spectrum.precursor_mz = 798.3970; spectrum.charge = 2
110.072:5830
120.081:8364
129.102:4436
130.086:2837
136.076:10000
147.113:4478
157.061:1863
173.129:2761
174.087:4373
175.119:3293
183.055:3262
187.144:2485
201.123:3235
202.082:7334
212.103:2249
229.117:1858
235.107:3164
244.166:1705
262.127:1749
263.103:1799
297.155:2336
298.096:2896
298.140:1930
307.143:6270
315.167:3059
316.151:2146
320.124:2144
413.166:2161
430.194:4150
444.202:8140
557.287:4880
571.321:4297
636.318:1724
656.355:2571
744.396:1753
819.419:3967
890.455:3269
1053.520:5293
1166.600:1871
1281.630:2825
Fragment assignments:
m/z 147.113: y1 +K
m/z 307.143: y2 +C(cam)
m/z 444.202: y3 +H
m/z 557.287: y4 +L
m/z 656.355: y5 +V
m/z 819.419: y6 +Y
m/z 890.455: y7 +A
m/z 1053.520: y8 +Y
m/z 1166.600: y9 +L
m/z 1281.630: y10 +D
m/z 202.082: b2 +NS
m/z 315.167: b3 +L
m/z 430.194: b4 +D
m/z 129.102: y1-H2O
m/z 130.086: y1-NH3
m/z 297.155: b3-H2O
m/z 298.140: b3-NH3
m/z 413.166: b4-NH3
m/z 174.087: a2
m/z 173.129: int SL-CO
m/z 201.123: int SL
m/z 229.117: int LD
m/z 235.107: int YA
m/z 298.096: int HC(cam)
m/z 316.151: int SLD
m/z 110.072: Imm-H
m/z 136.076: Imm-Y
Top hit: NSLDLYAYVLHC(cam)K - 99%
Modified residues: carbamidomethylation on C12 | Error: -1.2 ppm | Matched intensity: 75% | Bond coverage: 11 of 12

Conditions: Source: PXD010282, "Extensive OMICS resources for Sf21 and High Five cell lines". The study covers Spodoptera frugiperda and Trichoplusia ni. Conditions of this sample: strain: Sf21; material: cells; extract: tryptic peptides, high pH reversed-phase prefractionated; method: MaxQuant Andromeda peak list, HCD FTMS. Digestion: trypsin. Fragment peaks have been charge-reduced to 1+ wherever their charge could be determined.